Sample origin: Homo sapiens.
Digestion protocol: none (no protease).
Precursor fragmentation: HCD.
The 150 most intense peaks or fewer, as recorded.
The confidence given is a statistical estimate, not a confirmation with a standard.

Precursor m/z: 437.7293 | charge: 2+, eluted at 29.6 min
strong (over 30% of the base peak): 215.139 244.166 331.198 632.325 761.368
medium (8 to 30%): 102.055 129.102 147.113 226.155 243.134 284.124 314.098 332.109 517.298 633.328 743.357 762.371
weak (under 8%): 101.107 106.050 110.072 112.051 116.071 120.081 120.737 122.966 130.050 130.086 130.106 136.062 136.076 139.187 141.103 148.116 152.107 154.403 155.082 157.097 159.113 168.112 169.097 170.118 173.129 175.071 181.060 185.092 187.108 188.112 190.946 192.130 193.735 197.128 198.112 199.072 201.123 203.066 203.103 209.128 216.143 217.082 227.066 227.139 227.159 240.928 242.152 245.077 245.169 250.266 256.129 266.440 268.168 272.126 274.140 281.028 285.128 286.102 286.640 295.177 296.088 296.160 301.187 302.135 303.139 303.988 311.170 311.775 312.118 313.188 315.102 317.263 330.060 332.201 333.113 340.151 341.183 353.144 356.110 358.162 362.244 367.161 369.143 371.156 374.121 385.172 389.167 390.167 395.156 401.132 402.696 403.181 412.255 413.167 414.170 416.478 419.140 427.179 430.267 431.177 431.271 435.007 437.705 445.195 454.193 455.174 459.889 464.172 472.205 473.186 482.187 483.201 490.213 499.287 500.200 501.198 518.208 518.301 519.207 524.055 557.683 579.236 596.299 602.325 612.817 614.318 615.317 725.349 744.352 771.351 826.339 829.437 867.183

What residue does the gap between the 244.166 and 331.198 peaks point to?
That is a gap of 87.032, so it matches serine (S) (residue mass 87.032).

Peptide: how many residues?
The peptide has 8 residues.

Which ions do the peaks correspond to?
y1 +K at 147.113 | y2 +P at 244.166 | y3 +S at 331.198 | y4 +V at 430.267 | y5 +S at 517.298 | y6 +D at 632.325 | y7 +E at 761.368 | b2 +LE at 243.134 | b3 +D at 358.162 | b4 +S at 445.195 | y1-H2O at 129.102 | y1-NH3 at 130.086 | y2-H2O at 226.155 | y2-NH3 at 227.139 | y3-H2O at 313.188 | y4-H2O at 412.255 | y5-H2O at 499.287 | y6-H2O at 614.318 | y7-H2O at 743.357 | b3-H2O at 340.151 | b4-H2O at 427.179 | a2 at 215.139 | internal-SP-CO at 157.097 | internal-SV-CO at 159.113 | internal-SV-H2O at 169.097 | internal-DS-CO at 175.071 | internal-SP at 185.092 | internal-SV at 187.108 | internal-DS at 203.066 | internal-ED-CO at 217.082 | internal-ED-H2O at 227.066 | internal-ED at 245.077 | internal-SVS-H2O at 256.129 | internal-SVS at 274.140 | internal-DSV-H2O at 284.124 | internal-DSV at 302.135 | internal-EDS-H2O at 314.098 | internal-EDS at 332.109 | internal-DSVS at 389.167 | internal-EDSV at 431.177 | Imm-K at 101.107 | Imm-E at 102.055 | y1-H2O iso1 at 130.106 | y1 iso1 at 148.116 | internal-SV iso1 at 188.112 | a2 iso1 at 216.143 | y2-H2O iso1 at 227.159 | y2 iso1 at 245.169 | internal-DSV-H2O iso1 at 285.128 | internal-DSV iso1 at 303.139 | internal-EDS-H2O iso1 at 315.102 | y3 iso1 at 332.201 | internal-EDS iso1 at 333.113 | internal-DSVS iso1 at 390.167 | y4 iso1 at 431.271 | y5 iso1 at 518.301 | y6-H2O iso1 at 615.317 | y6 iso1 at 633.328 | y7 iso1 at 762.371

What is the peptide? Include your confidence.
1) LEDSVSPK (confident)